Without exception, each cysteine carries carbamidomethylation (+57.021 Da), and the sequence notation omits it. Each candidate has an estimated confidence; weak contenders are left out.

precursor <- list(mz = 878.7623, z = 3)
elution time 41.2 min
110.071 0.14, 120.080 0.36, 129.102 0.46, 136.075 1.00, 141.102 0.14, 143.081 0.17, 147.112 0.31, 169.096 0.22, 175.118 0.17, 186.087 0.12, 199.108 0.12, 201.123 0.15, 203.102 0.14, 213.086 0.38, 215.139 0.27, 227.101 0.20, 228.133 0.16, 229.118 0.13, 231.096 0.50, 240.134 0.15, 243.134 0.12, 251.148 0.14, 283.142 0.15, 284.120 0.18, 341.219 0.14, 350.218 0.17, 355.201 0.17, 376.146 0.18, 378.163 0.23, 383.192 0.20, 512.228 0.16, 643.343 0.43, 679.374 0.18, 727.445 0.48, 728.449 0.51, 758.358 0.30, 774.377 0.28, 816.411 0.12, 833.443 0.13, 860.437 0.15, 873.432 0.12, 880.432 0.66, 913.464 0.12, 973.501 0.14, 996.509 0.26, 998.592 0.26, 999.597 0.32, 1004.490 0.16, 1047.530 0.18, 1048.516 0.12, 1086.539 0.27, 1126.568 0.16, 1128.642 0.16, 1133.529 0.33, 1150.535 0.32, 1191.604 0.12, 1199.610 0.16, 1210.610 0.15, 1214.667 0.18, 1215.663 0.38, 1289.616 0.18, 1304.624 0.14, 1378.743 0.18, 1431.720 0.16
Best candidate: IHVLDTPGYPDYIGQDM(ox)SALDAVK
Match confidence: 0.90
Modifications: oxidation on M17
Theoretical neutral mass: 2633.2683 Da
Mass error: -1.2 ppm
Intensity explained: 23%
Bonds covered: 7 of 23
Stretches of unproven order: I1-H2, L4-T6, P7-G8, P10-I13, G14-V23
Peak labels: 110.07: immonium H, 129.10: y1-H2O, 136.08: immonium Y, 147.11: y1, 251.15: b2, 350.22: b3, 679.37: b6, 833.44: b8, 996.51: b9, 1086.54: y11-CH4SO, 1150.54: y11
Looks chimeric with: TEFYSEGTIPLQTLR [z=2] - 175.12: y1, 231.10: b2, 378.16: b3, 727.45: y6, 998.59: y9, 1214.67: y11

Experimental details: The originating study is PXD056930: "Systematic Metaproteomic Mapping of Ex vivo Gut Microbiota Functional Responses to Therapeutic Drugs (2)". Cleaved with trypsin. The instrument in this experiment was Orbitrap Exploris 480; ions were fragmented by HCD.